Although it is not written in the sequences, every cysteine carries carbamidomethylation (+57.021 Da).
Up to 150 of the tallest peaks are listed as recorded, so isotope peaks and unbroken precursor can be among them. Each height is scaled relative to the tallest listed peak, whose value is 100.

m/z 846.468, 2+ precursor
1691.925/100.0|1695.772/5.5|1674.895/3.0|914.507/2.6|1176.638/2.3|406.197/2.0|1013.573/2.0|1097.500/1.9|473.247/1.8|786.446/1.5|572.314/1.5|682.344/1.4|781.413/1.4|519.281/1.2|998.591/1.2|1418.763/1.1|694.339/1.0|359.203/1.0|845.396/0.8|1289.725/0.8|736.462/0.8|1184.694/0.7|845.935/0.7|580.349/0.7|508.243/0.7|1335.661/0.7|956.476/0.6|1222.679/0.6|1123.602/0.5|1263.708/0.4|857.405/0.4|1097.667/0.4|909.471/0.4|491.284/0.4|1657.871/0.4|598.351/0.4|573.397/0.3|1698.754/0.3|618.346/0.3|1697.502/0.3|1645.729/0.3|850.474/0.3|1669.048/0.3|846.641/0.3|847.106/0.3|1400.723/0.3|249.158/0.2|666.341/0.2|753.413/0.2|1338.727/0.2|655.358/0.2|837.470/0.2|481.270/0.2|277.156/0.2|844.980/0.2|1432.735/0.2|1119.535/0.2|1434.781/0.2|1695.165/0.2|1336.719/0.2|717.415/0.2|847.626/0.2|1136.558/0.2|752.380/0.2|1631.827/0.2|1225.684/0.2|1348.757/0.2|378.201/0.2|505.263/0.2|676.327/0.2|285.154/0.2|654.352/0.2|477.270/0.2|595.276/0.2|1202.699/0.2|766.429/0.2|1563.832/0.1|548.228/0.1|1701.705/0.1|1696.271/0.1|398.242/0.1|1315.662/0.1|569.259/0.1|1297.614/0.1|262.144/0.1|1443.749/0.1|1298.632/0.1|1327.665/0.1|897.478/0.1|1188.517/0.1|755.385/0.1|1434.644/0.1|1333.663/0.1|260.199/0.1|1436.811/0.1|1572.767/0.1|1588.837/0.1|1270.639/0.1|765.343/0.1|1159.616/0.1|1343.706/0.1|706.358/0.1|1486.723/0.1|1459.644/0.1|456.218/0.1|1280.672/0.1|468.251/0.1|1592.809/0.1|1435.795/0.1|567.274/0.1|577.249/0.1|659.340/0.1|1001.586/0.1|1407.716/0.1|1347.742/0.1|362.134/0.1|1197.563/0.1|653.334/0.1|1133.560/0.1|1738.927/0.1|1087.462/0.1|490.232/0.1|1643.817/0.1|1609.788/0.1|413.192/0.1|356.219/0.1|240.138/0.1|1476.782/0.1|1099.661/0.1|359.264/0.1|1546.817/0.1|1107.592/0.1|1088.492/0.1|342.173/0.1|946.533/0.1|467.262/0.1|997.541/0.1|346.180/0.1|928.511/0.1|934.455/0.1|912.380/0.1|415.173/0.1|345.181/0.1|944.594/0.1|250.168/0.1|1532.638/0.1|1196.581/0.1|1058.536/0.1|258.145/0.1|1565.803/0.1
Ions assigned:
  240.14 b2-H2O
  258.15 b2
  345.18 b3
  490.23 b4-H2O
  491.28 y7-NH3++
  508.24 b4
  567.27 a5
  573.40 y4
  595.28 b5
  666.34 a6
  676.33 b6-H2O
  694.34 b6
  736.46 y5
  837.47 precursor-H2O++
  857.41 b7
  956.48 b8
  998.59 y7
  1097.67 y8
  1119.54 b9
  1184.69 y9
  1347.74 y10
  1434.78 y11
  1435.80 y11 iso1
  1436.81 y11 iso2
  1546.82 y12-NH3
  1563.83 y12
  1691.93 precursor
Likeliest peptide: KESYSVYVYKVLK(hib), 0.30; or KESYSVYVYK(hib)VLK, 0.10
Same sequence; the site is what is uncertain.
Neutral mass: 1690.921 Da

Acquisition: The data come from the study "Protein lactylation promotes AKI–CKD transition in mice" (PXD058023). In terms of species, the sample is from Mus musculus. The proteins had been digested by trypsin. MS/MS acquired on timsTOF Pro. Multiply charged fragments may be listed at their singly charged m/z, since the data were charge-deconvoluted.